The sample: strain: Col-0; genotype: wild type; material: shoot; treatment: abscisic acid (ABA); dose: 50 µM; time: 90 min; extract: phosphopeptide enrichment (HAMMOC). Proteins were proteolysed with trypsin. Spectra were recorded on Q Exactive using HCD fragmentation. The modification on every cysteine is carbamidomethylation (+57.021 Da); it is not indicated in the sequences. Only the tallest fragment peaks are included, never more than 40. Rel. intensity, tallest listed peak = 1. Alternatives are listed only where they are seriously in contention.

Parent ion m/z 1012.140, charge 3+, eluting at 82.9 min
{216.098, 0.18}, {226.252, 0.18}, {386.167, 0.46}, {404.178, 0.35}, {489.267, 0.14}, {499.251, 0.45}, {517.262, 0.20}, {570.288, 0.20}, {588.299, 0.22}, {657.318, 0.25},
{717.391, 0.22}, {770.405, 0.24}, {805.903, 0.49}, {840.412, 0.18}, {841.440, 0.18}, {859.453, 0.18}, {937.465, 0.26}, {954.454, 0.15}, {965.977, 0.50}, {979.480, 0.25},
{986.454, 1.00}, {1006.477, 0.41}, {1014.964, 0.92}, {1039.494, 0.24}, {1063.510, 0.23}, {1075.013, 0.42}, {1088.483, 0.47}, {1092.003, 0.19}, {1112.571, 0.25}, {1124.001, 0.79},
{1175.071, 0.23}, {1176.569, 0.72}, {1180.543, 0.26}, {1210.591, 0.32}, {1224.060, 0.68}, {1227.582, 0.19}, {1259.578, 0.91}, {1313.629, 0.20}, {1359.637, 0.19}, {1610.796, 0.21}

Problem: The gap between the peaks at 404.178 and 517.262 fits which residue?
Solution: A residue mass of 113.084, that of leucine or isoleucine (L/I), matches the observed gap of 113.084.

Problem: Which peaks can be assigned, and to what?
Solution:
986.454,y18²⁺
1014.964,y19²⁺
1259.578,y24²⁺
1124.001,y21²⁺
1176.569,y11
1224.060,y23²⁺
965.977,y19-H3PO4²⁺
805.903,y15²⁺
1088.483,y20²⁺
386.167,b4-H2O
499.251,b5-H2O
1075.013,y21-H3PO4²⁺
404.178,b4
1210.591,y24-H3PO4²⁺
937.465,y18-H3PO4²⁺
1180.543,y22²⁺
657.318,y12²⁺
1112.571,y11-CH4SO
979.480,p-H3PO4³⁺
770.405,b8-H2O
1039.494,y20-H3PO4²⁺
1175.071,y23-H3PO4²⁺
1063.510,b11
717.391,y7
588.299,b6
1610.796,y15
570.288,b6-H2O
517.262,b5
1313.629,y12
1359.637,y26²⁺
1092.003,y21-CH4SO²⁺
1227.582,y24-CH4SO²⁺
840.412,y16-H3PO4²⁺
841.440,b9-H2O
216.098,int SQ
859.453,b9
954.454,y18-CH4SO²⁺
489.267,a5

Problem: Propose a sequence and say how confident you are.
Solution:
- TSQSIASLAM(+15.99)GPPS(+79.97)PSLHPSM(+15.99)QPSSSALR: confident, 99%

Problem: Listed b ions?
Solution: b4, b5, b6, b9 and b11.

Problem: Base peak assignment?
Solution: At m/z 986.454 the ion is y18²⁺, which denotes the last 18 residues (PPSPSLHPSMQPSSSALR), charge 2+.

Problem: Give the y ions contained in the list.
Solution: y7, y11, y12, y15, y18, y19, y20, y21, y22, y23, y24 and y26.